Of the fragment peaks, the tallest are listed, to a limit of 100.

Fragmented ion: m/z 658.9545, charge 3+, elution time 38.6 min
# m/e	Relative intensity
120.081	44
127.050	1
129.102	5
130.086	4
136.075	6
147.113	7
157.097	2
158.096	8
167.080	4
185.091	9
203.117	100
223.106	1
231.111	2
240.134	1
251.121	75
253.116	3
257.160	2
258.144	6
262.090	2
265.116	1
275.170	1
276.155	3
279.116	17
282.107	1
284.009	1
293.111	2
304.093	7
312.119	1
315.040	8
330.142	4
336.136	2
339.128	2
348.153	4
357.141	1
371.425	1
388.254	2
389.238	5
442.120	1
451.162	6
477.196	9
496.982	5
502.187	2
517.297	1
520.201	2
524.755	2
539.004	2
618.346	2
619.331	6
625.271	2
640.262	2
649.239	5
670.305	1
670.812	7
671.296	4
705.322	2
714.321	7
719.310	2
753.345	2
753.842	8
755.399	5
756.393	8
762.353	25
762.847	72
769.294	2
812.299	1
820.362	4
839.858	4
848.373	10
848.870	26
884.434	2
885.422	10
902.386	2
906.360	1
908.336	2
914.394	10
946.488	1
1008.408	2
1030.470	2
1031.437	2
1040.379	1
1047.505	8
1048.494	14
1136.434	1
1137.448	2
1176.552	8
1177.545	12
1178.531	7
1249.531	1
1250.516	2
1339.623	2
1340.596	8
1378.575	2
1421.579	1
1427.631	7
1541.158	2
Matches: {"FMGDPSYEYEHTELQ(+0.98)K": "very high"}
PTMs: deamidation on Q15 | Molecular formula: C88H123N19O31S | Theoretical neutral mass: 1973.8353 Da | Precursor mass error: +3.2 ppm | Intensity explained: 62% | From protein: Radial spoke head protein 9 homolog (RSPH9, Q9H1X1) | Neutral mass: 1973.842 Da
Assignments: 120.081 [F immonium], 129.102 [y1-H2O+], 130.086 [y1-NH3+], 136.075 [Y immonium], 147.113 [y1+], 157.097 [internal PS-CO], 167.080 [internal PS-H2O], 185.091 [internal PS], 251.121 [a2+], 258.144 [y2-H2O+], 265.116 [internal YE-CO], 276.155 [y2+], 279.116 [b2+], 293.111 [internal YE], 304.093 [internal MGD], 330.142 [internal PSY-H2O], 336.136 [b3+], 348.153 [internal PSY], 357.141 [internal GDPS], 389.238 [y3+], 451.162 [b4+], 477.196 [internal PSYE], 524.755 [y8++], 619.331 [y5+], 640.262 [internal PSYEY], 670.812 [y10++], 705.322 [y11-H2O++], 714.321 [y11++], 753.842 [y12-H2O++], 756.393 [y6+], 762.847 [y12++], 820.362 [y13++], 839.858 [y14-H2O++], 848.870 [y14++], 885.422 [y7+], 906.360 [b15-NH3++], 914.394 [y15++], 1030.470 [y8-H2O+], 1048.494 [y8+], 1177.545 [y9+], 1340.596 [y10+], 1427.631 [y11+]

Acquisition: Sample species: Homo sapiens. Protease: trypsin. Fragmentation type: HCD.